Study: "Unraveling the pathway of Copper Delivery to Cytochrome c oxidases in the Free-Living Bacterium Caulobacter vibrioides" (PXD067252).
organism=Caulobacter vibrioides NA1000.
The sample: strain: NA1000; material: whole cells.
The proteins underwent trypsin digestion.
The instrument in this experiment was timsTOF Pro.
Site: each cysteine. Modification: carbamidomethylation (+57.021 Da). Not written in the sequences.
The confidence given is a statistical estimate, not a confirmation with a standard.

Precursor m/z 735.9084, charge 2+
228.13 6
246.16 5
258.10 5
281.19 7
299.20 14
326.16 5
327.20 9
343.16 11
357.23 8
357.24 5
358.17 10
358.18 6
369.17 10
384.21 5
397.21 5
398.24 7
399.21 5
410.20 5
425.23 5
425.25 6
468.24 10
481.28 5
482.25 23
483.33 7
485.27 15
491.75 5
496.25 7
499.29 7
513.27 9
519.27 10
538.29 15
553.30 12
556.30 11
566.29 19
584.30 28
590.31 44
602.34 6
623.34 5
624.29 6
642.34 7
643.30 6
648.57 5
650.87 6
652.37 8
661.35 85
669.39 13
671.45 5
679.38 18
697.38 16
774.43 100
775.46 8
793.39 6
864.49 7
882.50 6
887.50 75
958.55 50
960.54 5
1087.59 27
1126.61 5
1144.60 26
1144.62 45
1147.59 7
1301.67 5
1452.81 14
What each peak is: 246.16 (y2 +AR), 519.27 (y4 +CI), 590.31 (y5 +A), 661.35 (y6 +A), 774.43 (y7 +I), 887.50 (y8 +L), 958.55 (y9 +A), 1087.59 (y10 +E), 1144.62 (y11 +G), 650.87 (y13++ +GV), 228.13 (b3 +GLG), 327.20 (b4 +V), 513.27 (b6 +GE), 584.30 (b7 +A), 697.38 (b8 +L), 1126.61 (y11-H2O), 642.34 (y13-NH3++), 566.29 (b7-H2O), 679.38 (b8-H2O), 485.27 (a6), 343.16 (int GVGE)
Leading candidate: GLGVGEALIAACIAR 0.99
Formula: C63H111N19O19S; Error: -0.1 ppm; Explained intensity: 63%; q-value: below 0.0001; Stretches of unproven order: G1-L2, C12-I13, A14-R15